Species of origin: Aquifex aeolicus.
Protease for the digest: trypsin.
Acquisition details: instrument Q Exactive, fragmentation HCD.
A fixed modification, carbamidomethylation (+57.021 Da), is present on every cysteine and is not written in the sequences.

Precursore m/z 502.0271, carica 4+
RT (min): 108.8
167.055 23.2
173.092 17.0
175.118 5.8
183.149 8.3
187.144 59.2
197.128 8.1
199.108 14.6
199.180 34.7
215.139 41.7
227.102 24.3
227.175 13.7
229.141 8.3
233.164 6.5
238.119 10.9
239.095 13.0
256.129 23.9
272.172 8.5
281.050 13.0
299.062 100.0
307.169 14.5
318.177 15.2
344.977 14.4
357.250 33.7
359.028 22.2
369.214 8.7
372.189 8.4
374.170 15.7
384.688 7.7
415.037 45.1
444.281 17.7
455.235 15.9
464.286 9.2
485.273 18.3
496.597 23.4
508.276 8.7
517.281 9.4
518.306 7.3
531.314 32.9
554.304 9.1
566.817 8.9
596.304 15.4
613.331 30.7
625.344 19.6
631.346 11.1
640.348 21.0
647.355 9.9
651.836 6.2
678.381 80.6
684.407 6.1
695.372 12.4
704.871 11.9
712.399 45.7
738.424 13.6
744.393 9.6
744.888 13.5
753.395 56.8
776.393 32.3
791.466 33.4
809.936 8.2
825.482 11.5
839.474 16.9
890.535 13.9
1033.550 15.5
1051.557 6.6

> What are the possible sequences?
ATTIIPEFVGHTIAVHNGK
Certainty: very high, 99%
Alternatives: none close

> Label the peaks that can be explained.
173.092  b2
256.129  b3-H2O
318.177  y3
369.214  b4-H2O
374.170  int. PEF
455.235  y4
508.276  y10-H2O 2+
517.281  y10 2+
554.304  y5
566.817  y11 2+
625.344  y6
631.346  y12-H2O 2+
640.348  y12 2+
704.871  y13 2+
738.424  y7
744.393  y14-H2O 2+
744.888  y14-NH3 2+
753.395  y14 2+
809.936  y15 2+
839.474  y8
1033.550  y10

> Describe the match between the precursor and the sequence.
Theory gives m/z 502.0271; the error is then 0.0 ppm.

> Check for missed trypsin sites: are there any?
The peptide contains none.